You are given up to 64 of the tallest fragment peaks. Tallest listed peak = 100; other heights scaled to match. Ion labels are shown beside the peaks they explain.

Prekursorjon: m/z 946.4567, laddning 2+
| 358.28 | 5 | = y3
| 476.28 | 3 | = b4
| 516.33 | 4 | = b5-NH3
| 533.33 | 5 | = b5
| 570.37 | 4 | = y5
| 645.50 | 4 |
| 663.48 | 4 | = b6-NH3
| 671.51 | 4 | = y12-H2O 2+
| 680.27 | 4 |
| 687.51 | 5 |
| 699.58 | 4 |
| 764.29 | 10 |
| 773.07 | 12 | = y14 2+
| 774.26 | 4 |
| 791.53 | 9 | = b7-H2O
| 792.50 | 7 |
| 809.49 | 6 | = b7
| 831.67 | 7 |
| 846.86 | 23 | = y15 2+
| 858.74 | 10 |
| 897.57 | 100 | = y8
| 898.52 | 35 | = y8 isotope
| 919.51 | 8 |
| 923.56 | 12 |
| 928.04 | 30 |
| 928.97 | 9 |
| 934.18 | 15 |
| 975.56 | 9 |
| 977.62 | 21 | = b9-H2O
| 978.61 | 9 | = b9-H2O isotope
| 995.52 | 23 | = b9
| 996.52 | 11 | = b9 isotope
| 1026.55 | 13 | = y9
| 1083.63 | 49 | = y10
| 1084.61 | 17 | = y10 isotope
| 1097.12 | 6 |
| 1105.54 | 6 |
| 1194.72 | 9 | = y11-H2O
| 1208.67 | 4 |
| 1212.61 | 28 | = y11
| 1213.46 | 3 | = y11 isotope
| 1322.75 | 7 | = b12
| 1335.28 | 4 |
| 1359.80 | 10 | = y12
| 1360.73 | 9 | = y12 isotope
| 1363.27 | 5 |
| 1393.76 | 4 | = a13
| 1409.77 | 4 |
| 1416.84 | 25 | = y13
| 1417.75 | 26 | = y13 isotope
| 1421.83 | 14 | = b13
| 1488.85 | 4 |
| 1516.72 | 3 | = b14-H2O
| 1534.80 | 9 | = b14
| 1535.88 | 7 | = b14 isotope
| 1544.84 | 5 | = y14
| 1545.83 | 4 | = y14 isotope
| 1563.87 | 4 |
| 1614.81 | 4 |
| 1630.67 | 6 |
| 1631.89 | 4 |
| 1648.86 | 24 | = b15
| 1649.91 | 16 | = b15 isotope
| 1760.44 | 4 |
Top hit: VTFQGFEGEPDDVLNPK
Confidence: secure
Modified residues: none
Calculated monoisotopic mass: 1890.9000 Da
Precursor mass error: -0.6 ppm
Share of listed intensity explained: 74%
Cleavages seen: 12 of 16
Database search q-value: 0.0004
Order not shown by the fragments: V1-T2, P10-D12, P16-K17

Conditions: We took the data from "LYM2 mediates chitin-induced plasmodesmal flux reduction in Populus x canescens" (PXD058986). The sample originates from Populus tremula x Populus alba. The protein sample was treated with trypsin for digestion. Analysis was carried out on LTQ Orbitrap Velos. Fragment tolerance: 0.5 m/z.